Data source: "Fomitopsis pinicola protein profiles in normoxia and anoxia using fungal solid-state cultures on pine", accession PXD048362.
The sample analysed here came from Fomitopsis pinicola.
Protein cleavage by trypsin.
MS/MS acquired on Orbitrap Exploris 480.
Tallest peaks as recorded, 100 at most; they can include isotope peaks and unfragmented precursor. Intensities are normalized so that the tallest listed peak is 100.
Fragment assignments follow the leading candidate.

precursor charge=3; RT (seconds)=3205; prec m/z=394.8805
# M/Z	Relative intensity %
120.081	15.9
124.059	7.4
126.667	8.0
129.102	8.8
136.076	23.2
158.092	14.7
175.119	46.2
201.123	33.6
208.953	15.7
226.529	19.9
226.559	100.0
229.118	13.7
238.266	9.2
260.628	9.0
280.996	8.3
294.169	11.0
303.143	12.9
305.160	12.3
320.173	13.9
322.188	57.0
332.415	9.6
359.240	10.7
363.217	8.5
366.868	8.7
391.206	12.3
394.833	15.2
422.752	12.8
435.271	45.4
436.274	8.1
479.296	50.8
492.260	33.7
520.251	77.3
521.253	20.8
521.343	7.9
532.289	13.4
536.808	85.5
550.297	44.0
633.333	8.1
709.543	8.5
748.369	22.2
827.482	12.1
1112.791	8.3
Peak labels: [(175.119, "y1"), (322.188, "y2"), (435.271, "y3"), (550.297, "y4"), (320.173, "b2"), (391.206, "b3"), (520.251, "b4"), (260.628, "b4^2"), (633.333, "b5"), (748.369, "b6"), (158.092, "y1-17"), (305.160, "y2-17"), (532.289, "y4-18"), (303.143, "b2-17"), (363.217, "a3"), (201.123, "int LD-28"), (229.118, "int LD"), (120.081, "imm(F)"), (136.076, "imm(Y)"), (436.274, "y3+i"), (521.253, "b4+i")]
Peptide call: YRAELDLFR (firm)
PTMs: none
Chemical formula: C54H83N15O15
Monoisotopic mass: 1181.6193 Da
Error: +0.3 ppm
Intensity explained: 53%
Bonds covered: 7 of 8
Residues the ladder does not order: Y1-R2